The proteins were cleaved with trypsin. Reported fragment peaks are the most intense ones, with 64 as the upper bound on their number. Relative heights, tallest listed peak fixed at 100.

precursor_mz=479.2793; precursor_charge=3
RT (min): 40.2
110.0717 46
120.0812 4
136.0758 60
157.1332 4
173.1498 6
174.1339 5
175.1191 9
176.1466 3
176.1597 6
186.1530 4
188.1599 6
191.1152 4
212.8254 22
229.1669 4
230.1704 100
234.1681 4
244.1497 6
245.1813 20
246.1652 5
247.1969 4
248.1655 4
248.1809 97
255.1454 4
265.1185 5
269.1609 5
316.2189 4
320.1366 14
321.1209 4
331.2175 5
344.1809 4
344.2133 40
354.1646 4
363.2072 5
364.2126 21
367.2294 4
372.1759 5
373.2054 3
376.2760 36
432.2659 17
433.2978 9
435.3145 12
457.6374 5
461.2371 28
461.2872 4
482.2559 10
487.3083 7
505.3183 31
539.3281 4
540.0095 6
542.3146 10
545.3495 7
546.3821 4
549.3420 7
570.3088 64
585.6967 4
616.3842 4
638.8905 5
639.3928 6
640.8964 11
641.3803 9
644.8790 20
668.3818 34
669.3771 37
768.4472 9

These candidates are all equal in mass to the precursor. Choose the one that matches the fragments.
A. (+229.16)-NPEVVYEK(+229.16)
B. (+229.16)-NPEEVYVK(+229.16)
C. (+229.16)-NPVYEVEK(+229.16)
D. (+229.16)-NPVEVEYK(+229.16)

A, (+229.16)-NPEVVYEK(+229.16).

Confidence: 99%
Ions assigned: Imm-Y at 136.0758; whole tag at 230.1704; a1 at 316.2189; b1 at 344.2133; y1 at 376.2760; y2-H2O at 487.3083; y2 at 505.3183; a3 at 542.3146; b3 at 570.3088; a4 at 641.3803; y3 at 668.3818; b4 at 669.3771; b5 at 768.4472